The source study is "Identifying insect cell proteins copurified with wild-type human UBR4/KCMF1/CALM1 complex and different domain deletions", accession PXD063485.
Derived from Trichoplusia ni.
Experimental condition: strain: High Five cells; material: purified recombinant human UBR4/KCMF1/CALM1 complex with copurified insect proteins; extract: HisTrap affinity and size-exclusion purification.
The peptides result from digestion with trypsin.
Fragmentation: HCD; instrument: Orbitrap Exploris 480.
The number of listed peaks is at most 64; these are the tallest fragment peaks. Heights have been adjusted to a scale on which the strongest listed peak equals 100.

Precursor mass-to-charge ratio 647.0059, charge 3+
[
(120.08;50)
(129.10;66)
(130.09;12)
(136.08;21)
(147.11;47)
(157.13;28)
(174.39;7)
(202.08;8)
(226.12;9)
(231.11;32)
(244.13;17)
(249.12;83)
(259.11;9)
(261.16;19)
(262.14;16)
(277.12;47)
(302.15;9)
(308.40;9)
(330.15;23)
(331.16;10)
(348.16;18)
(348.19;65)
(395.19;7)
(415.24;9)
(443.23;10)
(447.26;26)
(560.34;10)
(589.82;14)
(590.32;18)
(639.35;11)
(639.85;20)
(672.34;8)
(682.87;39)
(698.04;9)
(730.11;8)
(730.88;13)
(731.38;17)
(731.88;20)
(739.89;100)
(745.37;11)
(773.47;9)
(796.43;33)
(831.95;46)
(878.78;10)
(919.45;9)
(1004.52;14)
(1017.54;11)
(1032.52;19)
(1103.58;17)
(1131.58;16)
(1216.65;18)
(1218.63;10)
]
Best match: EFAINSVGRGNFSIVSNK
Confidence in the match: confident
Modifications: none | Error: -0.0 ppm | Share of listed intensity explained: 71% | Source protein: Phosphorylase b kinase regulatory subunit (LOC113507984, A0A7E5X2Q8) | Residues: 985-1002 | Protein's organism: Trichoplusia ni | Observed mass: 1937.996 Da | Stretches of unproven order: E1-F2, G8-S13
Marked peaks: y1 at 147.11, y2 at 261.16, y3 at 348.19, y4 at 447.26, y5 at 560.34, y11^2 at 589.82, y12^2 at 639.35, y13^2 at 682.87, y14^2 at 739.89, y15^2 at 796.43, y16^2 at 831.95, b2 at 277.12, b3 at 348.16, y1-H2O at 129.10, y1-NH3 at 130.09, y2-NH3 at 244.13, y3-NH3 at 331.16, y14-H2O^2 at 730.88, y14-NH3^2 at 731.38, b2-H2O at 259.11, b3-H2O at 330.15, b4-H2O at 443.23, a2 at 249.12, int NS at 202.08, immonium F at 120.08, y11^2 iso1 at 590.32, y14-NH3^2 iso1 at 731.88